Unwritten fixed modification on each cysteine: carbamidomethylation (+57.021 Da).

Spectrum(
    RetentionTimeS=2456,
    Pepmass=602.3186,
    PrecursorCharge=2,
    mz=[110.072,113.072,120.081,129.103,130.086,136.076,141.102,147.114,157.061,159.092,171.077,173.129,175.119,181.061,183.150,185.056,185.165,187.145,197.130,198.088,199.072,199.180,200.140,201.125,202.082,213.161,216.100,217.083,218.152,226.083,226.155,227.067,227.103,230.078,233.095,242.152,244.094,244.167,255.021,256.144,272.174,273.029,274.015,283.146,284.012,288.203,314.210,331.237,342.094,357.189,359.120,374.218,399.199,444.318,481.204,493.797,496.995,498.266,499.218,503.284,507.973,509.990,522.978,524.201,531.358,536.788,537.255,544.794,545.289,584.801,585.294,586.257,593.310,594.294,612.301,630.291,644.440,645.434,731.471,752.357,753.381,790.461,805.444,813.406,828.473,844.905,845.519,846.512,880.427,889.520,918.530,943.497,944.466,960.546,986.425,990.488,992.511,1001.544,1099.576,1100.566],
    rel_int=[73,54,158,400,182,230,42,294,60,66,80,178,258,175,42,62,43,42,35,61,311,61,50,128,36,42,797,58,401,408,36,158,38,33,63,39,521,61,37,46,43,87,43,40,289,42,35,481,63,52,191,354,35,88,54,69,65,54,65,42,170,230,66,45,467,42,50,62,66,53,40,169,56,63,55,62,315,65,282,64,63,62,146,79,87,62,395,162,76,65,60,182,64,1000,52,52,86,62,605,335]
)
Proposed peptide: NEDNSLSILAK (very strong)
Modifications: none
Calculated mass: 1202.6143 Da
Precursor error: +6.9 ppm
Intensity explained: 48%
Source protein: Cadherin-8 (CDH8, P55286)
Protein's organism: Homo sapiens
Neutral mass: 1202.623 Da
Residues the ladder does not order: N1-E2
Assignments: y9 = 960.546; a2 = 216.100; b2 = 244.094; y3 = 331.237; y5 = 531.358; b2-H2O = 226.083; y2 = 218.152; y1-H2O = 129.103; y8 = 845.519; y6 = 644.440; y1 = 147.114; y7 = 731.471; b3 = 359.120; y1-NH3 = 130.086; b2-NH3 = 227.067; y2-NH3 = 201.125; y4 = 444.318; b3-NH3 = 342.094; precursor-H2O²⁺ = 593.310; y2-H2O = 200.140; y10-NH3²⁺ = 536.788; int. NS = 202.082; y3-NH3 = 314.210; int. DN = 230.078

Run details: Origin (species): Homo sapiens. The digest was prepared with trypsin. Fragmentation technique: HCD.